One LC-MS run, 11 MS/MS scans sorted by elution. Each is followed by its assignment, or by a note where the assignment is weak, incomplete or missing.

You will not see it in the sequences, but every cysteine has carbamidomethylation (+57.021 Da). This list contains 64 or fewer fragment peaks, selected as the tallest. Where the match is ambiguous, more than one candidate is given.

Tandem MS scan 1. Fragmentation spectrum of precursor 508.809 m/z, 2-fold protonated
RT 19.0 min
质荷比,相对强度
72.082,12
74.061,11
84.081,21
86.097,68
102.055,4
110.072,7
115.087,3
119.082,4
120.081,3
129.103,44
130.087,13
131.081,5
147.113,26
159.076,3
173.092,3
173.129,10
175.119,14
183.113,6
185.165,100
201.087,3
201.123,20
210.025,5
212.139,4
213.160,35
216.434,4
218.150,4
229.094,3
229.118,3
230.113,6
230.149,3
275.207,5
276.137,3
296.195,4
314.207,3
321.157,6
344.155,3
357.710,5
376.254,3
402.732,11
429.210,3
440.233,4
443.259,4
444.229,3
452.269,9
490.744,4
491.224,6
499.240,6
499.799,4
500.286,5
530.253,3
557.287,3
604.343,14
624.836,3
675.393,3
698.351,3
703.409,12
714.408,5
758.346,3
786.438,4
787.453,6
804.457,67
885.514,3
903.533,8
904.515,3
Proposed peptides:
1) IVTVNNTKK 99%
Calculated mass: 1015.6026 Da; Matched intensity: 78%; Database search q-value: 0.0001; Observed mass: 1015.603 Da
Assignments: {"147.113": "y1", "275.207": "y2", "376.254": "y3", "604.343": "y5", "703.409": "y6", "804.457": "y7", "402.732": "y7^2", "903.533": "y8", "452.269": "y8^2", "213.160": "b2", "314.207": "b3", "129.103": "y1-18", "130.087": "y1-17", "885.514": "y8-18", "443.259": "y8-18^2", "296.195": "b3-18", "185.165": "a2", "499.799": "prec-18^2", "173.129": "int VT-28", "183.113": "int VT-18", "201.123": "int VT", "212.139": "int TK-18", "229.094": "int NN", "230.149": "int TK", "429.210": "int TVNN", "72.082": "Imm-V", "74.061": "Imm-T", "84.081": "Imm-K-17", "86.097": "Imm-L/I"}

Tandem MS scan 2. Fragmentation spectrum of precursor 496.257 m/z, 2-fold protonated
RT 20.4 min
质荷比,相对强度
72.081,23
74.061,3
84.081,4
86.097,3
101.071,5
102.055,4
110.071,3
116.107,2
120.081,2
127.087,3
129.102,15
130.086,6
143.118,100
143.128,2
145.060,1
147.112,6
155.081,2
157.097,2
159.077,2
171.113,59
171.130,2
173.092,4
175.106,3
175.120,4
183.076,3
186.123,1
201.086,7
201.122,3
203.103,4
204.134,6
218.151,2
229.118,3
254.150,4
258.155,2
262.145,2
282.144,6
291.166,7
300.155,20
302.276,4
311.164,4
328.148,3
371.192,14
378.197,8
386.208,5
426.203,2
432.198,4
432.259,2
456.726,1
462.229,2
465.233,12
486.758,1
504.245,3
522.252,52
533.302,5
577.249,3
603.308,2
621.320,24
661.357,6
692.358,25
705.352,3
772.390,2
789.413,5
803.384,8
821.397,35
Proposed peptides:
1) AVEAVGSSSGK 99%
Calculated mass: 990.4982 Da; Matched intensity: 83%; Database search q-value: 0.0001; Observed mass: 990.499 Da
Assignments: {"147.112": "y1", "204.134": "y2", "291.166": "y3", "378.197": "y4", "465.233": "y5", "522.252": "y6", "621.320": "y7", "311.164": "y7^2", "692.358": "y8", "821.397": "y9", "171.113": "b2", "300.155": "b3", "371.192": "b4", "129.102": "y1-18", "130.086": "y1-17", "186.123": "y2-18", "504.245": "y6-18", "603.308": "y7-18", "803.384": "y9-18", "282.144": "b3-18", "143.118": "a2", "145.060": "int GS", "157.097": "int VG", "173.092": "int EA-28", "183.076": "int EA-18", "201.086": "int EA", "201.122": "int VE-28", "229.118": "int VE", "72.081": "Imm-V", "84.081": "Imm-K-17", "102.055": "Imm-E"}

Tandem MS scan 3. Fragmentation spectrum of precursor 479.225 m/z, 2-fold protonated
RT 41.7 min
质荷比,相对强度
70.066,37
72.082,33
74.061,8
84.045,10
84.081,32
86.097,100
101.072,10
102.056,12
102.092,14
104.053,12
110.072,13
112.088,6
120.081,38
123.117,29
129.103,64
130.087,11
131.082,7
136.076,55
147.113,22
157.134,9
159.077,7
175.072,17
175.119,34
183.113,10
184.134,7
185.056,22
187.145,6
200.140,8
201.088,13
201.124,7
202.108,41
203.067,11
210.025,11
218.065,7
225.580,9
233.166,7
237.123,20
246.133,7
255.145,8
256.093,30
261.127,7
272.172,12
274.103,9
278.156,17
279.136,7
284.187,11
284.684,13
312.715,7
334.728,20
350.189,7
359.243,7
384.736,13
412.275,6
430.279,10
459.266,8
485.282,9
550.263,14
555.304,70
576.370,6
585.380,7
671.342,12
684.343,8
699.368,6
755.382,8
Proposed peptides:
1) DSAEPWPR 99%
Calculated mass: 956.4352 Da; Matched intensity: 28%; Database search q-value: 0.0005; Observed mass: 956.435 Da
Assignments: {"175.119": "y1", "272.172": "y2", "555.304": "y4", "278.156": "y4^2", "684.343": "y5", "755.382": "y6", "203.067": "b2", "274.103": "b3", "255.145": "y2-17", "185.056": "b2-18", "256.093": "b3-18", "175.072": "a2", "70.066": "Imm-P", "84.045": "Imm-E-18", "102.056": "Imm-E", "112.088": "Imm-R-17"}

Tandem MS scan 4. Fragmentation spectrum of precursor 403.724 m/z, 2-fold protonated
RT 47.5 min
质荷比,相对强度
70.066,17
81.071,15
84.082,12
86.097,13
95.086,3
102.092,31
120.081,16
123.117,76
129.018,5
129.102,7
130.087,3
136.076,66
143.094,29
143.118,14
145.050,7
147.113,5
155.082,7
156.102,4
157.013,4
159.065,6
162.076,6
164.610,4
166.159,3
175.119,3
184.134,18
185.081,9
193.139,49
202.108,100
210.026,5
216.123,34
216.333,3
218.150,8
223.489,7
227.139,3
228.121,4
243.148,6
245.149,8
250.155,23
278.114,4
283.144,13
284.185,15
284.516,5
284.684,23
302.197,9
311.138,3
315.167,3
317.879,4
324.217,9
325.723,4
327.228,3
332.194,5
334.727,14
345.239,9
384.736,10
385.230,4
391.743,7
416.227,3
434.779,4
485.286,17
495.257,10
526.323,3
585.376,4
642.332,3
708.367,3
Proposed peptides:
1) GIINFDK 60%
2) something else 40%
Observed mass: 805.433 Da
Assignments: {"147.113": "y1", "129.102": "y1-18", "130.087": "y1-17", "642.332": "b6-18", "143.118": "a2", "84.082": "Imm-K-17", "86.097": "Imm-L/I", "120.081": "Imm-F"}

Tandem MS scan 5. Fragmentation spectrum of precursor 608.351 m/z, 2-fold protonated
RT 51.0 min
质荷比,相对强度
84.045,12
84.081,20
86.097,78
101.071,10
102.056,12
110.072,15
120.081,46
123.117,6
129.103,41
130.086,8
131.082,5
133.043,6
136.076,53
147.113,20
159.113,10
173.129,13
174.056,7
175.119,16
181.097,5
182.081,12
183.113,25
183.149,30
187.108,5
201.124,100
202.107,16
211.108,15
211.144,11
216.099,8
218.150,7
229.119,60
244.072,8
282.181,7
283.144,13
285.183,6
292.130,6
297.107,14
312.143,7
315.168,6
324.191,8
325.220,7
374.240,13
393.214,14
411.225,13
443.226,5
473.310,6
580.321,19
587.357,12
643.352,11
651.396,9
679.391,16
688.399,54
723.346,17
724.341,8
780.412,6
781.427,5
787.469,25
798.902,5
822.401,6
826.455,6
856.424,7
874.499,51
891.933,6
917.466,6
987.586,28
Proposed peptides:
1) EVLSVTNVQVK 99%
Calculated mass: 1214.6871 Da; Matched intensity: 56%; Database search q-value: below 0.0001; Observed mass: 1214.687 Da
Assignments: {"147.113": "y1", "374.240": "y3", "473.310": "y4", "587.357": "y5", "688.399": "y6", "787.469": "y7", "874.499": "y8", "987.586": "y9", "229.119": "b2", "129.103": "y1-18", "130.086": "y1-17", "211.108": "b2-18", "324.191": "b3-18", "411.225": "b4-18", "102.056": "a1", "201.124": "a2", "159.113": "int SV-28", "187.108": "int SV", "216.099": "int TN", "315.168": "int VTN", "443.226": "int TNVQ", "84.045": "Imm-E-18", "84.081": "Imm-K-17", "86.097": "Imm-L/I", "101.071": "Imm-Q"}

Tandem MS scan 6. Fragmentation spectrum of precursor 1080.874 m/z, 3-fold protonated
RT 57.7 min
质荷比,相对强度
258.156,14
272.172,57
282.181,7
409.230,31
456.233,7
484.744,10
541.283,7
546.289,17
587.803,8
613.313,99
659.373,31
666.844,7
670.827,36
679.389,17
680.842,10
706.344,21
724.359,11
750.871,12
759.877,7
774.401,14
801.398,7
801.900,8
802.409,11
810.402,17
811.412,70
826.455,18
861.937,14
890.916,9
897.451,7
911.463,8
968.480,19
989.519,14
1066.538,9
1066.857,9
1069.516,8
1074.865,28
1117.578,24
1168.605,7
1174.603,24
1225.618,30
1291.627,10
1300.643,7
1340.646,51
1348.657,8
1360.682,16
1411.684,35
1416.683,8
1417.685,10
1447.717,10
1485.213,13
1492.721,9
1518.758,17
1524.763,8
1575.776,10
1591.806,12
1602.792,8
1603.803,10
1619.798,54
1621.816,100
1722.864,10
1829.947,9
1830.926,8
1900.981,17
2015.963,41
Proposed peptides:
1) RTPPAGVFYQGWSATPIANGSLGHDIHHPR at M+1 90%
Calculated mass: 3238.6173 Da; Matched intensity: 58%; Observed mass: 3239.600 Da (M+1 peak)
Assignments: {"272.172": "y2", "409.230": "y3", "546.289": "y4", "659.373": "y5", "774.401": "y6", "911.463": "y7", "456.233": "y7^2", "968.480": "y8", "484.744": "y8^2", "541.283": "y9^2", "1168.605": "y10", "1225.618": "y11", "613.313": "y11^2", "258.156": "b2", "679.389": "b7", "826.455": "b8", "989.519": "b9", "1117.578": "b10", "1174.603": "b11", "587.803": "b11^2", "1360.682": "b12", "680.842": "b12^2", "1447.717": "b13", "724.359": "b13^2", "1518.758": "b14", "759.877": "b14^2", "1619.798": "b15", "810.402": "b15^2", "1829.947": "b17", "1900.981": "b18", "1603.803": "y15-17", "802.409": "y15-17^2", "750.871": "b14-18^2", "801.398": "b15-18^2", "1591.806": "a15", "1074.865": "prec-17^3", "282.181": "int PIA", "801.900": "b15-18^2 13C"}

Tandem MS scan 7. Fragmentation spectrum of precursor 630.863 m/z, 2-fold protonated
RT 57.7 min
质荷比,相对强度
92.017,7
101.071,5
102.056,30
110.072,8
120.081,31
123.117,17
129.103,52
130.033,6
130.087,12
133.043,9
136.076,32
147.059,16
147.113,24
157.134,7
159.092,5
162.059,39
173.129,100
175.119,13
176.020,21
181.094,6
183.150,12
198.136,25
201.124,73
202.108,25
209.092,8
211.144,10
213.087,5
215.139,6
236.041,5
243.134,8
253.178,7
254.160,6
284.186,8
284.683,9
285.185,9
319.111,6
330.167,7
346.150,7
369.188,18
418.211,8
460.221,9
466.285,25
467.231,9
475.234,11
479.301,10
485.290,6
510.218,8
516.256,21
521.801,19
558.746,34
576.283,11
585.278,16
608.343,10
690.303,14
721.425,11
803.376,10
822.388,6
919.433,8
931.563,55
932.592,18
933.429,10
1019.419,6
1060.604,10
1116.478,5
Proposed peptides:
1) SLEPLLEGFKK 99%
Calculated mass: 1259.7125 Da; Matched intensity: 45%; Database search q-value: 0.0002; Observed mass: 1259.711 Da
Assignments: {"147.113": "y1", "479.301": "y4", "608.343": "y5", "721.425": "y6", "931.563": "y8", "466.285": "y8^2", "1060.604": "y9", "201.124": "b2", "330.167": "b3", "129.103": "y1-18", "130.087": "y1-17", "521.801": "y9-18^2", "173.129": "a2", "102.056": "Imm-E", "120.081": "Imm-F"}

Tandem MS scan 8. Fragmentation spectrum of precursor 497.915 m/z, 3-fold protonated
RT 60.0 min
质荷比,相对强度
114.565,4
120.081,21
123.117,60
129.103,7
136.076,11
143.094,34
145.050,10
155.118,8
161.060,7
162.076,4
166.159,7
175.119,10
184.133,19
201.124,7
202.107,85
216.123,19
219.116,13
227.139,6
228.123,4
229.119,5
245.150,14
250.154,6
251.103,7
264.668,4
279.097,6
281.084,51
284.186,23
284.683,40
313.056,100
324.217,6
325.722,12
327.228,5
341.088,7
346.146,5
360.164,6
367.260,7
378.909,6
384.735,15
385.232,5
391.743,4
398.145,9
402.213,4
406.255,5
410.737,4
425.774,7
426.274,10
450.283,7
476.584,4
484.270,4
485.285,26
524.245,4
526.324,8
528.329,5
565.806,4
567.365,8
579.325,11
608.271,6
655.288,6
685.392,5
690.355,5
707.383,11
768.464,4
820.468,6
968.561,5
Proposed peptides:
1) M[+15.9949]VDYFLQEFKR 90%
Calculated mass: 1490.7228 Da; Matched intensity: 14%; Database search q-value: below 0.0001; Observed mass: 1490.723 Da
Assignments: {"175.119": "y1", "450.283": "y3", "579.325": "y4", "707.383": "y5", "820.468": "y6", "410.737": "y6^2", "484.270": "y7^2", "565.806": "y8^2", "690.355": "y5-17", "608.271": "b5-64", "219.116": "a2", "476.584": "prec-64^3", "120.081": "Imm-F", "136.076": "Imm-Y"}

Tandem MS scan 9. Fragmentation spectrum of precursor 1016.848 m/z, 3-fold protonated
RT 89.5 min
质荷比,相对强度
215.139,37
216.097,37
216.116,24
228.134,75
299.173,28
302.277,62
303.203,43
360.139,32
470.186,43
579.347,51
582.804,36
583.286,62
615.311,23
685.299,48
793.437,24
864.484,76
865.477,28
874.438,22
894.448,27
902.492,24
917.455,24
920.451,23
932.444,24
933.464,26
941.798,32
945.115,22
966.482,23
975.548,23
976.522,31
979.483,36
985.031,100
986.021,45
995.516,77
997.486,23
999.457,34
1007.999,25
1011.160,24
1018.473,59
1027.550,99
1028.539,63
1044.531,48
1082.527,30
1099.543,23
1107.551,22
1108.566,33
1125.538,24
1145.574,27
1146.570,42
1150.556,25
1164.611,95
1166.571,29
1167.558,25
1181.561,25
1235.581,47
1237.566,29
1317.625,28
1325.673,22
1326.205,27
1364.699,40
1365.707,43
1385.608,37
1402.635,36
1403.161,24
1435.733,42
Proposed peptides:
1) NIANQFM[+15.9949]HNDVSILASLHYAVDYLGVK 90%
Calculated mass: 3047.5175 Da; Matched intensity: 36%; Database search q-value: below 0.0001; Observed mass: 3047.522 Da
Assignments: {"303.203": "y3", "579.347": "y5", "793.437": "y7", "864.484": "y8", "1027.550": "y9", "1164.611": "y10", "582.804": "y10^2", "1364.699": "y12", "1435.733": "y13", "917.455": "y24^3", "228.134": "b2", "299.173": "b3", "1235.581": "b22^2", "685.299": "b12-18^2", "995.516": "prec-64^3", "1011.160": "prec-17^3", "1365.707": "y12 13C"}

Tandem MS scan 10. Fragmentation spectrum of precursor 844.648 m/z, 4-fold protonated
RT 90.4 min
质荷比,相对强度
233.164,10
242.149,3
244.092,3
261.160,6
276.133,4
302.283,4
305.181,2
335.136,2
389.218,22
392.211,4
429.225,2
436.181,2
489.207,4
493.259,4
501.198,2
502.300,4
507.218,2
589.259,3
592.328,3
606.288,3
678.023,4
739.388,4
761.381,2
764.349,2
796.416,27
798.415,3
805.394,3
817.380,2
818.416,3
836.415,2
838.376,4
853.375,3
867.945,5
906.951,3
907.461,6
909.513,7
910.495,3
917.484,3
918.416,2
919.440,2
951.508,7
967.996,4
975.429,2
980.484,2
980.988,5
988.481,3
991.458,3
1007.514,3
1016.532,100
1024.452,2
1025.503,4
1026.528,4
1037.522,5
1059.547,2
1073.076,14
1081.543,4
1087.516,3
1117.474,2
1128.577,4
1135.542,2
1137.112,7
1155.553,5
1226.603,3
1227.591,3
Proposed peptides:
1) GYNTAVTGDDGVERDTAINEAADMLGFVTSGTK 99%
Calculated mass: 3374.5572 Da; Matched intensity: 23%; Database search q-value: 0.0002; Observed mass: 3374.563 Da
Assignments: {"305.181": "y3", "392.211": "y4", "493.259": "y5", "592.328": "y6", "739.388": "y7", "796.416": "y8", "909.513": "y9", "1155.553": "y11", "1226.603": "y12", "335.136": "b3", "436.181": "b4", "507.218": "b5", "606.288": "b6", "764.349": "b8", "918.416": "b18^2", "975.429": "b19^2", "818.416": "y16-18^2", "489.207": "b5-18", "589.259": "b6-17", "853.375": "b17-17^2"}

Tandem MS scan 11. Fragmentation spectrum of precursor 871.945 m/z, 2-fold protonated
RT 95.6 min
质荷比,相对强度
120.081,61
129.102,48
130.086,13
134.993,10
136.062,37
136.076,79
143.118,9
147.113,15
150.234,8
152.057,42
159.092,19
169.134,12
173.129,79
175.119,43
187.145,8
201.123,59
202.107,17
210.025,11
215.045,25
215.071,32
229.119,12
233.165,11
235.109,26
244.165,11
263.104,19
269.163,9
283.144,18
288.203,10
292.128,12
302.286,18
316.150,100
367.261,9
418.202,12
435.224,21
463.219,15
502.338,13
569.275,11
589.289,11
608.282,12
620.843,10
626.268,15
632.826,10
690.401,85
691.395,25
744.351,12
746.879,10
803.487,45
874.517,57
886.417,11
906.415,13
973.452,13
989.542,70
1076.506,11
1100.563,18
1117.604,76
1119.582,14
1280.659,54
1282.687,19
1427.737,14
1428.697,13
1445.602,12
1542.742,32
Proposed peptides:
1) SIDFYQDALGMTLLR 99%
Calculated mass: 1741.8709 Da; Matched intensity: 62%; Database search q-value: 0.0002; Observed mass: 1741.875 Da
Assignments: {"175.119": "y1", "288.203": "y2", "502.338": "y4", "690.401": "y6", "803.487": "y7", "874.517": "y8", "989.542": "y9", "1117.604": "y10", "1280.659": "y11", "1427.737": "y12", "1542.742": "y13", "201.123": "b2", "316.150": "b3", "463.219": "b4", "1100.563": "y10-17", "173.129": "a2", "435.224": "a4", "229.119": "int ID", "235.109": "int DF-28", "263.104": "int DF", "292.128": "int YQ", "120.081": "Imm-F", "136.076": "Imm-Y"}

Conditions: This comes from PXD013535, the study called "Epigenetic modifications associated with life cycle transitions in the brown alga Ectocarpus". The material is from Ectocarpus siliculosus. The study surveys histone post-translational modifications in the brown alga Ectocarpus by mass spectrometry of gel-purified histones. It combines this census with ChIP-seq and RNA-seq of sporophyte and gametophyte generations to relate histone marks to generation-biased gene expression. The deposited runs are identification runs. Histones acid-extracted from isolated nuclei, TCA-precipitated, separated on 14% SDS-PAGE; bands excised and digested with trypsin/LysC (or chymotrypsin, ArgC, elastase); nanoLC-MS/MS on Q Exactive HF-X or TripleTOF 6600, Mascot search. The digestion used trypsin. Fragmentation by HCD; spectra measured on Q Exactive HF-X.